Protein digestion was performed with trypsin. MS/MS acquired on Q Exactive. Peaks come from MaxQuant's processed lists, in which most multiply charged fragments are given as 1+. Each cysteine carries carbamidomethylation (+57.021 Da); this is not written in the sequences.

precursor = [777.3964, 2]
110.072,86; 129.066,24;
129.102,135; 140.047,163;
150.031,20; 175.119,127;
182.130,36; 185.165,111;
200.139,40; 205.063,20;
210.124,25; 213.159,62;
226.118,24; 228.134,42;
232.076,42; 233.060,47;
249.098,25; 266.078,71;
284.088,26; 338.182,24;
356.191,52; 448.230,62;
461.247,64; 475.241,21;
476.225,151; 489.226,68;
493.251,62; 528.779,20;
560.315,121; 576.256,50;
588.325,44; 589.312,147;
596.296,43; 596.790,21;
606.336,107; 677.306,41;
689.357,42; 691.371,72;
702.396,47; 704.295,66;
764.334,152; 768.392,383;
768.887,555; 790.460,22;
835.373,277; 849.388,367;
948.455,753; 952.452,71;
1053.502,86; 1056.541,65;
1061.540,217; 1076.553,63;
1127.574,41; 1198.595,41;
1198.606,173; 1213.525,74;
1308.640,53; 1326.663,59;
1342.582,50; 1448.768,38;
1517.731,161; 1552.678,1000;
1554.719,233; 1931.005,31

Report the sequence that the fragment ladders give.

Precursor neutral mass is 1552.778 Da (m/z 777.3964, charge state 2+).

Series: y; read from: C-terminus; start: water plus a proton (19.018):
y1 175.119: +156.101 = R
y ion 489.226: +314.107 = an unresolved gap
y ion 576.256: +87.030 = S
y ion 677.306: +101.050 = T
y ion 764.334: +87.028 = S
y ion 835.373: +71.039 = A
y ion 948.455: +113.082 = L/I
y ion 1061.540: +113.085 = L/I
y ion 1198.595: +137.055 = H
y ion 1326.663: +128.068 = Q
MH+ minus the last y ion: 227.12 = a gap that could be A + R, or L/I + N, or Q + V

With a proton (1.007) as the starting point, the b ladder from the N-terminus reads:
b2 228.134: +227.127 = a gap that could be A + R, or L/I + N, or Q + V
b3 356.191: +128.057 = Q
b4 493.251: +137.060 = H
b5 606.336: +113.085 = L/I
b7 790.460: +184.124 = a gap that could be A + L/I

What the steps support is {227.127}QHLLASTS{314.107}R; they leave the rest open. Any L could be I.

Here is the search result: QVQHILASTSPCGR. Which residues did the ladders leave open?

The gap of 227.127 is QV, calculated 227.127.
The gap of 314.107 is PC(cam)G, calculated 314.105.
Peptide mass: 1552.778 Da (calculated).

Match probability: 99%
Marked peaks: 110.072 is H immonium, 175.119 is y1, 200.139 is a2, 210.124 is b2-18, 228.134 is b2, 338.182 is b3-18, 356.191 is b3, 475.241 is b4-18, 476.225 is b4-17, 489.226 is y4, 493.251 is b4, 576.256 is y5, 588.325 is b5-18, 589.312 is b5-17, 606.336 is b5, 677.306 is y6, 702.396 is b6-17, 764.334 is y7, 768.392 is precursor-18(2+), 768.887 is precursor-17(2+), 790.460 is b7, 835.373 is y8, 948.455 is y9, 1061.540 is y10, 1198.595 is y11, 1308.640 is y12-18, 1326.663 is y12